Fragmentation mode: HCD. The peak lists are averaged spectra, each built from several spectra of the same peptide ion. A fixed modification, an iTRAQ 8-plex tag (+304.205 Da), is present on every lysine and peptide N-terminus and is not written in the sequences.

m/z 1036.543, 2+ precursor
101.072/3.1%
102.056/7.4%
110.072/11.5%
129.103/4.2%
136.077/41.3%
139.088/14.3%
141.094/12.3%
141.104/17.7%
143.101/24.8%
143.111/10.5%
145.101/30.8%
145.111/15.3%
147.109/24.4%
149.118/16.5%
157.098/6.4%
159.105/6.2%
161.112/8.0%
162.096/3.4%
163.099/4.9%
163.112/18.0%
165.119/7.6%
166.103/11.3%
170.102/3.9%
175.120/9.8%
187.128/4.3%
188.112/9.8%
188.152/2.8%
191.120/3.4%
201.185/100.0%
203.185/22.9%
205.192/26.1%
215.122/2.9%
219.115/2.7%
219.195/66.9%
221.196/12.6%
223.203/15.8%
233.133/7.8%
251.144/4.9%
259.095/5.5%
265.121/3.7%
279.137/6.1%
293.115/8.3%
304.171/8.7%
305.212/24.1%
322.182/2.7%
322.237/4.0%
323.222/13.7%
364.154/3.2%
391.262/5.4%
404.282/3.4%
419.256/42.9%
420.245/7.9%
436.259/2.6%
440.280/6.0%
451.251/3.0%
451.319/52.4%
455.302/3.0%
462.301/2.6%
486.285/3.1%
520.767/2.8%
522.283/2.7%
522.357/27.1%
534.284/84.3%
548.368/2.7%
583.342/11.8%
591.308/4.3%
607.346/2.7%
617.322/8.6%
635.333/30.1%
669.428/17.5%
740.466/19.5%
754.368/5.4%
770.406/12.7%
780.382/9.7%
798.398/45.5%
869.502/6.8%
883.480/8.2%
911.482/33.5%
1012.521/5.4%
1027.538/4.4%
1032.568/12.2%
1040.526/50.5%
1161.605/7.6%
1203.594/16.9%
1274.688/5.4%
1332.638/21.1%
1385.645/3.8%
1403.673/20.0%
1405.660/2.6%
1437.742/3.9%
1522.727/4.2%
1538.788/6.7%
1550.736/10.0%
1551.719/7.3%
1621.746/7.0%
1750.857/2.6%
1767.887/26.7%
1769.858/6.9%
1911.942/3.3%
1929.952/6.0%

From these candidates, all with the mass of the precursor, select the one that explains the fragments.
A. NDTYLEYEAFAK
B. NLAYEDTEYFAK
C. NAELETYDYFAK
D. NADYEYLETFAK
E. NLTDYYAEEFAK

A, namely NDTYLEYEAFAK.

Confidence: secure
Annotated peaks:
102.056 → imm. E
136.077 → imm. Y
191.120 → AF-CO internal
219.115 → AF internal
265.121 → TY internal
293.115 → EY internal
305.212 → intact tag
364.154 → YEA internal
391.262 → a1
419.256 → b1
451.319 → y1
522.357 → y2
534.284 → b2
607.346 → a3
617.322 → b3-H2O
635.333 → b3
669.428 → y3
740.466 → y4
770.406 → a4
780.382 → b4-H2O
798.398 → b4
869.502 → y5
883.480 → a5
911.482 → b5
1012.521 → a6
1027.538 → precursor-H2O^2
1032.568 → y6
1040.526 → b6
1161.605 → y7
1203.594 → b7
1274.688 → y8
1332.638 → b8
1385.645 → b9-H2O
1403.673 → b9
1437.742 → y9
1522.727 → a10
1538.788 → y10
1550.736 → b10
1551.719 → b10 M+1
1621.746 → b11